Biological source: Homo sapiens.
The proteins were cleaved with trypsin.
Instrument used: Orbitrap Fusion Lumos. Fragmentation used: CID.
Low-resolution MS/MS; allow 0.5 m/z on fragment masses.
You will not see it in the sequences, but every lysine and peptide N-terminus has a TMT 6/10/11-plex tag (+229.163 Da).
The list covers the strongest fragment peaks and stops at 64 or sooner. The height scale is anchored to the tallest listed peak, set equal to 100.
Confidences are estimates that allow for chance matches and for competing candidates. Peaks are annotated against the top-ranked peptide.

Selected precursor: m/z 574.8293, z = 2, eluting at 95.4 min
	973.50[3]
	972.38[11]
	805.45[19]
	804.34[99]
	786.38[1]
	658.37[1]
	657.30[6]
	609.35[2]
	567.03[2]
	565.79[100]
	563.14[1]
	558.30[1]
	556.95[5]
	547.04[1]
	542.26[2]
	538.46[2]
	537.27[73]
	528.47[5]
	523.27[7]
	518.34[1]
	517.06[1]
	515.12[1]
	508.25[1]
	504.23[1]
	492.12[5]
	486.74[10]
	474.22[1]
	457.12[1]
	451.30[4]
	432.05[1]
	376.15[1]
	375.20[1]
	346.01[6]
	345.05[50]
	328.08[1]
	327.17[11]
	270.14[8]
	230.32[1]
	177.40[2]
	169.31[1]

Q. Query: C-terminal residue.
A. G (glycine).

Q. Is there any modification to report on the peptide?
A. Nope.

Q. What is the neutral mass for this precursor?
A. Take the m/z, subtract 1.00728, multiply what remains by 2, and you get 1147.644 Da.

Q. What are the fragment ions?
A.
m/z 345.05: y4
m/z 492.12: y5
m/z 657.30: b4
m/z 804.34: b5
m/z 972.38: b7
m/z 327.17: y4-H2O
m/z 565.79: precursor-H2O(2+)
m/z 658.37: b4 isotope
m/z 805.45: b5 isotope
m/z 973.50: b7 isotope

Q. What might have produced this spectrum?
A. LNISFPATG
Probability correct: 98%

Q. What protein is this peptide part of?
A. Small ribosomal subunit protein eS6 (RPS6, P62753), residues 3 to 11.